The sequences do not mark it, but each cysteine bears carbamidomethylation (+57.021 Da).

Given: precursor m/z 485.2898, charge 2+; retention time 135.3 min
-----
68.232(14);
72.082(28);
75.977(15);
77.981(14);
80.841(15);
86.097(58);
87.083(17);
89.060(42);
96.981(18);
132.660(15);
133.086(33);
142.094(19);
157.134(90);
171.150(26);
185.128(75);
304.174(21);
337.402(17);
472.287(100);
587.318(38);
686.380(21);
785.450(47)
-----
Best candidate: AIVVDPLSR, 99%
Elemental formula: C43H76N12O13; Monoisotopic mass: 968.5655 Da; Stretches of unproven order: A1-I2, P6-R9
Interpreted peaks: 472.287 = y4, 157.134 = a2, 185.128 = b2, 86.097 = immonium L/I, 785.450 = y7, 587.318 = y5, 72.082 = immonium V, 686.380 = y6

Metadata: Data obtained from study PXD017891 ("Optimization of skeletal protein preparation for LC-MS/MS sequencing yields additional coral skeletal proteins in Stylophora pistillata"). In terms of species, the sample is from Stylophora pistillata. Oxidatively cleaned skeleton powder decalcified in 0.5 M acetic acid, lyophilized, then desalted on 3 kDa filters or precipitated with acetone; soluble and insoluble fractions separated; S-trap trypsin digestion; nanoAcquity C18 nanoLC, Orbitrap Fusion Lumos DDA with HCD. Protease: trypsin. Measured on Orbitrap Fusion Lumos.